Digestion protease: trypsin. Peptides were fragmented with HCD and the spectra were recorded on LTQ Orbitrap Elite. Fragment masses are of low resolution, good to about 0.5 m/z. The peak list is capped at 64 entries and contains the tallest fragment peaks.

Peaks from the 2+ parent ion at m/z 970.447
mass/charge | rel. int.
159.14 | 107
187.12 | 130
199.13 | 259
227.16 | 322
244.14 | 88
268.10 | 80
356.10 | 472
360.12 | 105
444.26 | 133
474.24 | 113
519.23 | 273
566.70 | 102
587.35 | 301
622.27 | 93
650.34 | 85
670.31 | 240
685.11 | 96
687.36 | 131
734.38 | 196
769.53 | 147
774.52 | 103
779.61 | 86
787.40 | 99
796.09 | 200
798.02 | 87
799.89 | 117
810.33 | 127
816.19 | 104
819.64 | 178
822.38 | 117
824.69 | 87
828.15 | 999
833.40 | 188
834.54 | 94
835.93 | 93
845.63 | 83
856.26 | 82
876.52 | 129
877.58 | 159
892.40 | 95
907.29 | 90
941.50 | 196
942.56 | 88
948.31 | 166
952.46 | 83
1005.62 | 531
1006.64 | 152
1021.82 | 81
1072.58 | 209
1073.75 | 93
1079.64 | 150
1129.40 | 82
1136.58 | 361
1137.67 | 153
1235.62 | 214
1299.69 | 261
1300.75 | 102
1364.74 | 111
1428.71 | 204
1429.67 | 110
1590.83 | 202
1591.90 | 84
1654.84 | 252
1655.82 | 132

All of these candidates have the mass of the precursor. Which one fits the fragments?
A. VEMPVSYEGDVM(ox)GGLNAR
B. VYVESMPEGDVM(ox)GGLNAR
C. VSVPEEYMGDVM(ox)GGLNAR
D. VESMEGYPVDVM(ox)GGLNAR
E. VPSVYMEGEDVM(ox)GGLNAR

Selected: C, VSVPEEYMGDVM(ox)GGLNAR.

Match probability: 99%
Peak identities: 828.15 = y15++ | 1005.62 = y10+ | 1136.58 = y11+ | 587.35 = y6+ | 1299.69 = y12+ | 1654.84 = y15+ | 1428.71 = y13+ | 734.38 = y7+ | 833.40 = y8+ | 948.31 = y9+ | 877.58 = y16++ | 1137.67 = y11+ M+1 | 1006.64 = y10+ M+1 | 1655.82 = y15+ M+1 | 187.12 = b2+ | 1429.67 = y13+ M+1 | 159.14 = a2+ | 360.12 = y3+ | 1300.75 = y12+ M+1 | 834.54 = y8+ M+1 | 779.61 = y14++ | 650.34 = y12++ | 268.10 = b3-H2O+